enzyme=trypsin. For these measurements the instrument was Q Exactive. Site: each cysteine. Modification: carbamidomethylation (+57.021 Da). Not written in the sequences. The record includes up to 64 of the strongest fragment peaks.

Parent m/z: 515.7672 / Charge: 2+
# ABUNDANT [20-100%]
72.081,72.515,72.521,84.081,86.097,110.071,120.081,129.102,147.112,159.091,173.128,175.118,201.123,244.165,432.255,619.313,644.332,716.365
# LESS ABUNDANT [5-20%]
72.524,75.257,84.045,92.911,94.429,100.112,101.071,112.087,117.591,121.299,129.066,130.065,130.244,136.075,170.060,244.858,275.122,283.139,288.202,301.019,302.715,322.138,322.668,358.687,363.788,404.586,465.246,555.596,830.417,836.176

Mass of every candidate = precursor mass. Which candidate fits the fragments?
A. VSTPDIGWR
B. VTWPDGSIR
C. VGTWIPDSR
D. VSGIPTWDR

B - VTWPDGSIR.

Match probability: 98%
Matched peaks:
- 72.081: immonium V
- 86.097: immonium L/I
- 112.087: immonium R-NH3
- 159.091: immonium W
- 173.128: a2
- 175.118: y1
- 201.123: b2
- 288.202: y2
- 322.668: y6^2+
- 432.255: y4
- 644.332: y6
- 830.417: y7